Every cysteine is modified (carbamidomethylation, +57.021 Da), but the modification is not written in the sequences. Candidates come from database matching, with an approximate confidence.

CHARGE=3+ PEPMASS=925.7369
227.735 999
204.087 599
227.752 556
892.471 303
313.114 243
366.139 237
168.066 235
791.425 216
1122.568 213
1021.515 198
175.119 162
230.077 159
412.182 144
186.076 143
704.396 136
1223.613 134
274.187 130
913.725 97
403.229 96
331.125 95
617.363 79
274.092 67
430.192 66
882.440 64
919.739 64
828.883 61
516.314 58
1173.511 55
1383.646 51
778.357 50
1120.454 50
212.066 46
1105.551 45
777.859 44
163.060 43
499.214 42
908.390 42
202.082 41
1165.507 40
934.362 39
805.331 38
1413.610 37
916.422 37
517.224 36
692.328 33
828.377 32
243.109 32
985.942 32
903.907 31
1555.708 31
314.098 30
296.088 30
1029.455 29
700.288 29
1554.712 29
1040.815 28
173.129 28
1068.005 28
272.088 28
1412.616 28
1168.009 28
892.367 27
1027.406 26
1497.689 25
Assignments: y1 175.119; a2 202.082; b2-H2O 212.066; b2 230.077; y2 274.187; b3-H2O 313.114; b3-NH3 314.098; b3 331.125; y3 403.229; b4-H2O 412.182; b4 430.192; b5-H2O 499.214; y4 516.314; b5 517.224; y5 617.363; y12 2+ 692.328; b7-H2O 700.288; y6 704.396; y14 2+ 777.859; y14 2+ isotope 778.357; y7 791.425; b8 805.331; y15 2+ 828.377; y15 2+ isotope 828.883; b9 892.367; y8 892.471; parent-H2O 3+ 919.739; y18 2+ 985.942; y9 1021.515; y19 2+ 1029.455; y10-NH3 1105.551; b11 1120.454; y10 1122.568; y22 2+ 1173.511; y11 1223.613; y12 1383.646; y13 1497.689; y14 1554.712; y14 isotope 1555.708
Candidate sequences: {"NDTVSSNSSNNTGNCTTETSSTLEVR": 0.99}
Modified residues: only the fixed ones; Precursor error: -0.3 ppm; Bond coverage: 22 of 25; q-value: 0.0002; Neutral mass: 2774.189 Da

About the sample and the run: Cleaved with trypsin. Method used for fragmentation: HCD.